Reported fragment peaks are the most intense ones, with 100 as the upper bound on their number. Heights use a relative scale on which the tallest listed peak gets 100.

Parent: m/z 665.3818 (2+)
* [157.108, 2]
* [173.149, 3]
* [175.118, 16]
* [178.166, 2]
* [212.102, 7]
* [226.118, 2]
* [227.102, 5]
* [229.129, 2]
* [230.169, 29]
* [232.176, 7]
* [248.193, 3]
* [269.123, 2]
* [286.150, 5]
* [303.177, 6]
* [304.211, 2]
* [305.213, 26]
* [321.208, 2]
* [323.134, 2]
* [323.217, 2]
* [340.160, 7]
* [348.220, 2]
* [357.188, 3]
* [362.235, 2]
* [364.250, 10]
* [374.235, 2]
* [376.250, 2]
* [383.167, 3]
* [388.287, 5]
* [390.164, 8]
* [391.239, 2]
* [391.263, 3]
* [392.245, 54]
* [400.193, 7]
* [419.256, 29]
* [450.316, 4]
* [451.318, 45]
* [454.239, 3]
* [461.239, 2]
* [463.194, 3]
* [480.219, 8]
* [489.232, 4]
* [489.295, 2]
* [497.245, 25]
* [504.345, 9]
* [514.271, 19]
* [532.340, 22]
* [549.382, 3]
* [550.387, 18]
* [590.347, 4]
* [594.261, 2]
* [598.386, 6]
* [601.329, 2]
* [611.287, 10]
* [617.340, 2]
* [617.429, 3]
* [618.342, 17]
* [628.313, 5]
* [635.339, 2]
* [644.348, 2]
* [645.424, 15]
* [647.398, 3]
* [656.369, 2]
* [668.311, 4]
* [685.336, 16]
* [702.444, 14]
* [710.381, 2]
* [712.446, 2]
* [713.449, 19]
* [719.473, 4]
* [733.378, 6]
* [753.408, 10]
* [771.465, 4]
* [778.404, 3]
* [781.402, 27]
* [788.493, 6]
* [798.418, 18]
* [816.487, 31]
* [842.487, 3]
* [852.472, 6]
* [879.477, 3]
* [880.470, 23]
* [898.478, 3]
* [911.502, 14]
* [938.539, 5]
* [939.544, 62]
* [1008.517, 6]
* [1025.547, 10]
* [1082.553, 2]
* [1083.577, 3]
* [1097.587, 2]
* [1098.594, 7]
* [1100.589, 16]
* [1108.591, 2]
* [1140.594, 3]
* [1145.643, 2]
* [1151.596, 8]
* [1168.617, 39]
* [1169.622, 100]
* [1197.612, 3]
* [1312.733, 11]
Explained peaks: 175.12 (y1), 303.18 (y2), 514.27 (y4), 628.31 (y5), 685.34 (y6), 798.42 (y7), 911.50 (y8), 419.26 (b1), 532.34 (b2), 645.42 (b3), 702.44 (b4), 816.49 (b5), 157.11 (y1-H2O), 286.15 (y2-NH3), 400.19 (y3-NH3), 497.25 (y4-NH3), 611.29 (y5-NH3), 668.31 (y6-NH3), 391.26 (a1), 504.35 (a2), 617.43 (a3), 788.49 (a5), 656.37 (precursor-H2O^2), 269.12 (int GNP), 340.16 (int PNQ), 383.17 (int GNPN), 305.21 (cleaved tag)
Hits:
- [+304.2071]-NILGNPNQR - 99%
Modifications: a TMTpro tag on the N-terminus; Chemical formula: C50[13C]7H97N17[15N]2O17; Monoisotopic mass: 1328.7485 Da; Error: +0.4 ppm; Share of listed intensity explained: 32%; Cleavages seen: 7 of 8; Protein's organism: Mus musculus; Precursor neutral mass: 1328.749 Da

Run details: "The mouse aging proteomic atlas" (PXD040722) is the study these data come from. The sample was prepared from Mus musculus. Conditions of this sample: strain: C57BL/6J; genotype: wild type; mixed in run: ages 6, 15, 24 and 30 months. Digestion: trypsin. MS/MS acquired on Orbitrap Fusion Lumos.